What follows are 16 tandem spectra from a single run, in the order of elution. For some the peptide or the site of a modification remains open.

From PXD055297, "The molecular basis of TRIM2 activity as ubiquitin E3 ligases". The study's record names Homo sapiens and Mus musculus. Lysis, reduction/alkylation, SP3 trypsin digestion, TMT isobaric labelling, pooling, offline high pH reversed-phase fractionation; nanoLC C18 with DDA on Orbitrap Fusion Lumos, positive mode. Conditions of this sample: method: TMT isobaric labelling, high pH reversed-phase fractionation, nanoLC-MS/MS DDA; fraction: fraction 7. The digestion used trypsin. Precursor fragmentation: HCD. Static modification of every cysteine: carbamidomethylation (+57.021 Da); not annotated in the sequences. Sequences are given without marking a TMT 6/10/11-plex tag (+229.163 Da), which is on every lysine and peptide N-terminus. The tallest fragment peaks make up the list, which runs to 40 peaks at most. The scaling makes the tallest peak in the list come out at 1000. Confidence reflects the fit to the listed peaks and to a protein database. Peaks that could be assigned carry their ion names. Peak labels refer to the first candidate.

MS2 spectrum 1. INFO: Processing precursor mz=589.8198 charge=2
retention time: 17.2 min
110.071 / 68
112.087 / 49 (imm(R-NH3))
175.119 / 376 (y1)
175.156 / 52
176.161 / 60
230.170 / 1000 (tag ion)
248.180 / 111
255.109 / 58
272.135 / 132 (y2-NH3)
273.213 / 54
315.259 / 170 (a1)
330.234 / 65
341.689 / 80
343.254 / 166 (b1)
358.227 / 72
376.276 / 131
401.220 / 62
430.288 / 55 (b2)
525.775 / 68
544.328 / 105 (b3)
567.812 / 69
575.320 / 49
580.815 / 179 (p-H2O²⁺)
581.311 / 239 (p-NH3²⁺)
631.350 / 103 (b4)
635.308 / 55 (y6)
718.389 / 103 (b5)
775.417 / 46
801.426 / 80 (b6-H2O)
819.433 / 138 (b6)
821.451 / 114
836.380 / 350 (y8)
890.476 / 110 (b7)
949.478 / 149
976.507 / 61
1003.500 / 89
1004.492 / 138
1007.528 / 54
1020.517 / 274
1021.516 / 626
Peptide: ISNSSTANR
Probability correct: 0.99
Error: -0.3 ppm | Bonds covered: 8 of 8 | Order not fixed by the main ion series: none

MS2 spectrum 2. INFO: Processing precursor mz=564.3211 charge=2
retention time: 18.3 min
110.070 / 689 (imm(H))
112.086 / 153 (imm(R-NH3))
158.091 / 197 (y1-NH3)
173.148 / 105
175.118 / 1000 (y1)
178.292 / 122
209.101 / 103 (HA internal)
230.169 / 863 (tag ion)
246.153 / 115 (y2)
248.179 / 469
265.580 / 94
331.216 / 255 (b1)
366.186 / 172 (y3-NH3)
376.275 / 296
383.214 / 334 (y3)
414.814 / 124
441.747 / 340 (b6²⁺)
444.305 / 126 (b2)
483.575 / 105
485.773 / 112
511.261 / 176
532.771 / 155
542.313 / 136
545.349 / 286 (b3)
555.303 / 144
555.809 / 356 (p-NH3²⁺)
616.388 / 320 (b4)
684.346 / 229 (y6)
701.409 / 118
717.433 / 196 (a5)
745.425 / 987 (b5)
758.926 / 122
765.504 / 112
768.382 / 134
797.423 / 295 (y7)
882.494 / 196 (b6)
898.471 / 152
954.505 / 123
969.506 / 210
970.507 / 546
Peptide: TLTAEHAR
Probability correct: 0.99
Error: -1.9 ppm | Bonds covered: 7 of 7 | Order not fixed by the main ion series: none

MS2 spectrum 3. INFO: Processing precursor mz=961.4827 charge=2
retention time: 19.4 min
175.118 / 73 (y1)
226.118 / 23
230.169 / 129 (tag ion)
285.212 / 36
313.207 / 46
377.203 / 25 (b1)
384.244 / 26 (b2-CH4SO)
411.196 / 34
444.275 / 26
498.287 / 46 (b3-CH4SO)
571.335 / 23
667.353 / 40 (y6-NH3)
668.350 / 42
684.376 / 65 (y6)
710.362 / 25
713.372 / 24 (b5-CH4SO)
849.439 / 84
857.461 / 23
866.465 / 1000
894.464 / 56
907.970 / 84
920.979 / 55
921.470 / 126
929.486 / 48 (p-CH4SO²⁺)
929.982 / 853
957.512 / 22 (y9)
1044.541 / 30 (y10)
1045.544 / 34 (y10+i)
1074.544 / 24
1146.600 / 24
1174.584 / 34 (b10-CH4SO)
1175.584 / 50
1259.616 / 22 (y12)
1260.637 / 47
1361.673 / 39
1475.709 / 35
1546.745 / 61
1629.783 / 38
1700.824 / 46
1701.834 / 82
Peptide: M(+15.99)ANTNTSTATPQGQVR
Probability correct: 0.90
Error: -0.9 ppm | Bonds covered: 6 of 15 | Order not fixed by the main ion series: A2-T4, N5-T6, T8-T10, P11-V15

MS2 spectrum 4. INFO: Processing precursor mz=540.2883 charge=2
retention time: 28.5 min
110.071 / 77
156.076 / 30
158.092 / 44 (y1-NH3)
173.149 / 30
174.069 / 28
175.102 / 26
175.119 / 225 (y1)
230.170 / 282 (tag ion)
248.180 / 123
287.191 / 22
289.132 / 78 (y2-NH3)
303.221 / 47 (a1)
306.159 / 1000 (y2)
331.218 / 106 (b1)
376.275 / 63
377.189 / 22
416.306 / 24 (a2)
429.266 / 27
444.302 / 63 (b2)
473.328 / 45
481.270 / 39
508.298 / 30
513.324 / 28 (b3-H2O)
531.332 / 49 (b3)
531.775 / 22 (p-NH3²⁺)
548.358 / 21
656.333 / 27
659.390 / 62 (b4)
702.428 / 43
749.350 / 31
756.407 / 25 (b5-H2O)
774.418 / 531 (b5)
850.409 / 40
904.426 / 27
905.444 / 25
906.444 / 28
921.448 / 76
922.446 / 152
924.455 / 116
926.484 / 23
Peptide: TLSQDMR
Probability correct: 0.99
Error: -2.2 ppm | Bonds covered: 6 of 6 | Order not fixed by the main ion series: none

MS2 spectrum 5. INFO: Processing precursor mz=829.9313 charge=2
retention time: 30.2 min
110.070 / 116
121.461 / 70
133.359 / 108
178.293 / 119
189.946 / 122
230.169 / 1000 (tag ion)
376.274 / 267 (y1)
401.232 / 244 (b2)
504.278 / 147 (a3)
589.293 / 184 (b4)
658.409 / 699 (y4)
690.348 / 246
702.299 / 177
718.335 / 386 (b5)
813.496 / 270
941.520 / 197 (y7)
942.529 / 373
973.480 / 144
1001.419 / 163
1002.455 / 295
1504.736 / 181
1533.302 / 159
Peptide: GNMGEPGEPGQK
Probability correct: 0.90
Error: -1.1 ppm | Bonds covered: 5 of 11 | Order not fixed by the main ion series: G1-N2, M3-G4, P6-E8, P9-Q11

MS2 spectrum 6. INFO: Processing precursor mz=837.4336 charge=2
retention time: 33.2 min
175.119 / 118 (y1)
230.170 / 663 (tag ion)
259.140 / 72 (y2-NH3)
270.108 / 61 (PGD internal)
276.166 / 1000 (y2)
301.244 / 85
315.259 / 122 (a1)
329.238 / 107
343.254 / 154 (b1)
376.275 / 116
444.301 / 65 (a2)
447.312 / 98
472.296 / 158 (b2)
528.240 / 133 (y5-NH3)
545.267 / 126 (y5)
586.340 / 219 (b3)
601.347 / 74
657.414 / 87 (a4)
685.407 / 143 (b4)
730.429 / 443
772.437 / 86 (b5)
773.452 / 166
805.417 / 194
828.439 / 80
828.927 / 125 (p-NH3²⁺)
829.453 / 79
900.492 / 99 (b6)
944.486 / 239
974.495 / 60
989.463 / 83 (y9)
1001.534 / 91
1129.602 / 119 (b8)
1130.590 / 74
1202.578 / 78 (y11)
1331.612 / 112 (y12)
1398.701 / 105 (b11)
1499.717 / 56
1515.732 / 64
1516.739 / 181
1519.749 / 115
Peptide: LENVSQTQPGDTR
Probability correct: 0.99
Error: -3.4 ppm | Bonds covered: 9 of 12 | Order not fixed by the main ion series: T7-Q8, P9-D11
Probable co-eluting peptide: VSQGVEDGPEAK [z=2] - 376.275 is y1, 447.312 is y2, 601.347 is b4, 730.429 is y5, 944.486 is b7, 974.495 is y7, 1130.590 is y9

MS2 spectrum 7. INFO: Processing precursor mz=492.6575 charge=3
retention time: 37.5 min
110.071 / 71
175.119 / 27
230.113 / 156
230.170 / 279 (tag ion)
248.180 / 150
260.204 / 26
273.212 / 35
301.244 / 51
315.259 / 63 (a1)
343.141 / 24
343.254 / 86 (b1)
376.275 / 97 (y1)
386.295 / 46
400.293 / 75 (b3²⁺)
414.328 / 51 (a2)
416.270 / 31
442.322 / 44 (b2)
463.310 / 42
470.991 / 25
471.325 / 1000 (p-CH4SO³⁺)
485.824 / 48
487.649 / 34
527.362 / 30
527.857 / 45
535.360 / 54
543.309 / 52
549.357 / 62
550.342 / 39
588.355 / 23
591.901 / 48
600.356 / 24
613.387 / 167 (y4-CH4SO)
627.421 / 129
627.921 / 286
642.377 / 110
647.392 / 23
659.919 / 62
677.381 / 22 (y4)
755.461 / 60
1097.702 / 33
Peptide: IVKPGM(+15.99)K
Probability correct: 0.90
Error: -0.5 ppm | Bonds covered: 4 of 6 | Order not fixed by the main ion series: P4-M6

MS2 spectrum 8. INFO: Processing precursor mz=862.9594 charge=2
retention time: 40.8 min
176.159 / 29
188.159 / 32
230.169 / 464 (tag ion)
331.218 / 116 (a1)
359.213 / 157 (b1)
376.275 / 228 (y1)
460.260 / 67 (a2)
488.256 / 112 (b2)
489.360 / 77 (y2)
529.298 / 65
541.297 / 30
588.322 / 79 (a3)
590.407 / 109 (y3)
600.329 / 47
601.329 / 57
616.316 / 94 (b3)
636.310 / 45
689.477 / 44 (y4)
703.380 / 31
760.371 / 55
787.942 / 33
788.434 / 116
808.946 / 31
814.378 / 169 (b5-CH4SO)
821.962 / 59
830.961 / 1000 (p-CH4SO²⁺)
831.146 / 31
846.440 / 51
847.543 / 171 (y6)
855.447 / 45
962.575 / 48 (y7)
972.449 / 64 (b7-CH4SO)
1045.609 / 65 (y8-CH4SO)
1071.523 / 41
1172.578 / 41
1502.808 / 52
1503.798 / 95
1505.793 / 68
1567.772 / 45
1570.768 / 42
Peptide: EEQM(+15.99)DGTVTLK
Probability correct: 0.99
Error: -1.5 ppm | Bonds covered: 9 of 10 | Order not fixed by the main ion series: G6-T7

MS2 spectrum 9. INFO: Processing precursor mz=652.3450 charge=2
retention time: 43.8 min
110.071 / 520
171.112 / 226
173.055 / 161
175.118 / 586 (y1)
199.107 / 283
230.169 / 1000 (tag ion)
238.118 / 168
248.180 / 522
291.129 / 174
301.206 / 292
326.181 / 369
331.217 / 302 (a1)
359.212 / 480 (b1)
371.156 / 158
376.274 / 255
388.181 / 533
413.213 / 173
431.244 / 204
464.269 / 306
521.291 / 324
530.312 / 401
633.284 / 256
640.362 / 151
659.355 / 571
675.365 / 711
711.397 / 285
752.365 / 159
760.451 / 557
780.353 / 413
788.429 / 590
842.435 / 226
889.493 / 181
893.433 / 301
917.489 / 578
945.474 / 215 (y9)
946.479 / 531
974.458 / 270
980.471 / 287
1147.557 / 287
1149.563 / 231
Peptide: EPVAGSPFDR
Probability correct: 0.60
Next best: something unlisted (0.40)

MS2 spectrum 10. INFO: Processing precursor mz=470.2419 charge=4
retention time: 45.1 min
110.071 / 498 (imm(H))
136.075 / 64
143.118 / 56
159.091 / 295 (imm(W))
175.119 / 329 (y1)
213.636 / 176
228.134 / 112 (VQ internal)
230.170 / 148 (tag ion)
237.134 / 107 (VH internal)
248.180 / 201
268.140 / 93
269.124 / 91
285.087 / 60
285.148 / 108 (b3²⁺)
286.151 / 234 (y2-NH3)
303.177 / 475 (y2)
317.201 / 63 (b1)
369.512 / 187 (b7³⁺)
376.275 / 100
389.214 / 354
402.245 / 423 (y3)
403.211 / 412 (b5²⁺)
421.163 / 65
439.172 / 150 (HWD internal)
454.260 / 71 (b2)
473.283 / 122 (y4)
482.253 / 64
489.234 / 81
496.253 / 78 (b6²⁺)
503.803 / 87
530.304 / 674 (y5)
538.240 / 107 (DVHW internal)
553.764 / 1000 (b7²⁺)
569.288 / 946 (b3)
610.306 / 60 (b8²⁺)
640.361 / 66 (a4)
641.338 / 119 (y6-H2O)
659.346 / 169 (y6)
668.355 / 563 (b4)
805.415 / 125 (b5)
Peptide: SHDVHWDIEGAVQR
Probability correct: 0.99
Error: +0.1 ppm | Bonds covered: 13 of 13 | Order not fixed by the main ion series: none

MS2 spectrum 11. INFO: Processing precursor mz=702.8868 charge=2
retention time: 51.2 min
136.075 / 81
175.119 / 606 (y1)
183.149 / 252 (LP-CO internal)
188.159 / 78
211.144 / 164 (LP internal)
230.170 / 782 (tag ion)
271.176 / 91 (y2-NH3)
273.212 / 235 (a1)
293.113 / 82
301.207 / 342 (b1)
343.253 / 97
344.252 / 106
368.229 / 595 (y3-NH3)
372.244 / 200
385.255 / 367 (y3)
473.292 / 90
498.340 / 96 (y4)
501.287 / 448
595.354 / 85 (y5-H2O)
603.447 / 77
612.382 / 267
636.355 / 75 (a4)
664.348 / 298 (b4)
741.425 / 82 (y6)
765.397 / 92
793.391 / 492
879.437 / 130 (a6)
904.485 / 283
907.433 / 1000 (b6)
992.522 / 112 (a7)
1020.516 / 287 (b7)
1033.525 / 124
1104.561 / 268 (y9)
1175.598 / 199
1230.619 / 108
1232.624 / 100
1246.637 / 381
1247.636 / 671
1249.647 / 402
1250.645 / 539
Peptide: AESFQDLPLR
Probability correct: 0.45
Next best: EASFQDLPLR (0.30); something unlisted (0.25)

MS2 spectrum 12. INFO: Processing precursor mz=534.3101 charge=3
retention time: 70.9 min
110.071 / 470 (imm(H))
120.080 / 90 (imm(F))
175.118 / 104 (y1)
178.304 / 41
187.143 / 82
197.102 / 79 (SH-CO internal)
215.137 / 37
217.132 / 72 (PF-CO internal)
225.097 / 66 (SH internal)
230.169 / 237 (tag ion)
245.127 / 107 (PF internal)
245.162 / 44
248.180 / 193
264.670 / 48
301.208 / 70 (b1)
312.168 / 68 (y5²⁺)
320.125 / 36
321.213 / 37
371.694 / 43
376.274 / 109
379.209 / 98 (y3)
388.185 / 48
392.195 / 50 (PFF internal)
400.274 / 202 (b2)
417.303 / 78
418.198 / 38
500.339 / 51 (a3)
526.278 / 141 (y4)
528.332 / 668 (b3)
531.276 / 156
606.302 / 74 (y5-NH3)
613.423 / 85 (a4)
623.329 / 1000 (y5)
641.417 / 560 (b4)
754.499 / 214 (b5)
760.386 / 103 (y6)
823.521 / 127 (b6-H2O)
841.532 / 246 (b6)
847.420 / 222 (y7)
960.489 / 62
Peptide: AVQIISHPFFGR
Probability correct: 0.99
Error: -0.2 ppm | Bonds covered: 10 of 11 | Order not fixed by the main ion series: F10-G11

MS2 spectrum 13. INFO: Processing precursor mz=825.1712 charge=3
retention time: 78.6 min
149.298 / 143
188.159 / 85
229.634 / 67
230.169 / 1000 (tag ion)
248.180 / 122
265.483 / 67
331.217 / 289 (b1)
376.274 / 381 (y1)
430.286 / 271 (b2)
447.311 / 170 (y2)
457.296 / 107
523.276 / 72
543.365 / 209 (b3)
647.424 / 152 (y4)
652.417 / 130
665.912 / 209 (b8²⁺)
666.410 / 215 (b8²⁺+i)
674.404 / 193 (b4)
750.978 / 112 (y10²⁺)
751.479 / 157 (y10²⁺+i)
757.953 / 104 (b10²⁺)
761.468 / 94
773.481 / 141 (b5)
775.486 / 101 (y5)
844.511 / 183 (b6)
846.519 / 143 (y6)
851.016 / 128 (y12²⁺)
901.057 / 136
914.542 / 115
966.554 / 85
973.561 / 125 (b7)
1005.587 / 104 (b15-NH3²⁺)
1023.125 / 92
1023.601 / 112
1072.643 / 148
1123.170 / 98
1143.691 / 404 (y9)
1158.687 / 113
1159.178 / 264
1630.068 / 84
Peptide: TVLMVAEKPSLAQSIAK
Probability correct: 0.99
Error: -1.6 ppm | Bonds covered: 14 of 16 | Order not fixed by the main ion series: P9-S10, S14-I15

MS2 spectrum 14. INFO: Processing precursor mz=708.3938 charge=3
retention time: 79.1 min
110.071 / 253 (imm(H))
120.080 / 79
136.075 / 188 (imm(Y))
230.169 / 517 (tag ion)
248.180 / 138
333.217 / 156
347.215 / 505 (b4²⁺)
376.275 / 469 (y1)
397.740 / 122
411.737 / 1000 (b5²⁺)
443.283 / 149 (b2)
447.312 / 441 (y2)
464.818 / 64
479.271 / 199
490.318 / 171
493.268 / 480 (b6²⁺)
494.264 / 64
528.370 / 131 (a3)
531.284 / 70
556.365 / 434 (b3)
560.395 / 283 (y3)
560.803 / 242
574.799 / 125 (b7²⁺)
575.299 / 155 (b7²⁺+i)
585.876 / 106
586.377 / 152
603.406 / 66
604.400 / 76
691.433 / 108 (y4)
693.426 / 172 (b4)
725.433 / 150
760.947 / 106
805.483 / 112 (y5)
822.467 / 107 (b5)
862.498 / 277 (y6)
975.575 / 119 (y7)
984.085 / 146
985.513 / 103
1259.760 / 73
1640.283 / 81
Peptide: VNIHEYYLGNMLAK
Probability correct: 0.99
Error: -2.6 ppm | Bonds covered: 12 of 13 | Order not fixed by the main ion series: V1-N2

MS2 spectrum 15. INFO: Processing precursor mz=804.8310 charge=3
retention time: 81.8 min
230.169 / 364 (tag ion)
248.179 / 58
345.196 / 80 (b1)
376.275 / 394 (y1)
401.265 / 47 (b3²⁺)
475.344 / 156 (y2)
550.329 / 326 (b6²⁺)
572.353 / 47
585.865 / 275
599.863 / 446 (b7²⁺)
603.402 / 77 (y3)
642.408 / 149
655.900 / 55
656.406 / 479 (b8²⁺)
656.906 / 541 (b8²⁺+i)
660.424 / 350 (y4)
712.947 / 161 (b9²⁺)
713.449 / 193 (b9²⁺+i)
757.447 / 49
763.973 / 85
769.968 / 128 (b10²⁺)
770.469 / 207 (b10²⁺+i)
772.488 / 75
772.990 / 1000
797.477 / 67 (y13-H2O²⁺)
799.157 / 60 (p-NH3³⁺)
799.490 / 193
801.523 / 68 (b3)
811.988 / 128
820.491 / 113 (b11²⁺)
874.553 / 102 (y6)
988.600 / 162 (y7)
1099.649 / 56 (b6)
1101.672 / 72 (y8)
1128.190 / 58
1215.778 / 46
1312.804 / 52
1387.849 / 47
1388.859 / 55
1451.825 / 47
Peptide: DVKPSNVLINTLGQVK
Probability correct: 0.99
Error: -0.4 ppm | Bonds covered: 12 of 15 | Order not fixed by the main ion series: V2-K3, P4-N6

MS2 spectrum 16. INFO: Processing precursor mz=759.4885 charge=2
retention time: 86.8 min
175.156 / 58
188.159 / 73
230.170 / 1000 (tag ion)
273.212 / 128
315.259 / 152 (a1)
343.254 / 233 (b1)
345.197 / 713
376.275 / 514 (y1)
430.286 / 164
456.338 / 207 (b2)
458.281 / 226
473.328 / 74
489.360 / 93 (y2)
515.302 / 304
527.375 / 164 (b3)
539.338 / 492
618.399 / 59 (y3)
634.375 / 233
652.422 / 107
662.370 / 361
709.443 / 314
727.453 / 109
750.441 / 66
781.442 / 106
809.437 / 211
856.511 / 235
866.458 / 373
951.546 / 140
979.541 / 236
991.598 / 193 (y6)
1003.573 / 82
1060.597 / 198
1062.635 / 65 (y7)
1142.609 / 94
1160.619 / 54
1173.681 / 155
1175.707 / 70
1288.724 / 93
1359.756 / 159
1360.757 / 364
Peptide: ILAPYLEIK
Probability correct: 0.99
Error: -0.7 ppm | Bonds covered: 6 of 8 | Order not fixed by the main ion series: P4-L6
Probable co-eluting peptide: DLGFFGIYK [z=2] - 458.281 is b2, 515.302 is b3, 539.338 is y2, 652.422 is y3, 662.370 is b4, 709.443 is y4, 809.437 is b5, 856.511 is y5, 866.458 is b6, 979.541 is b7, 1003.573 is y6, 1060.597 is y7, 1142.609 is b8, 1173.681 is y8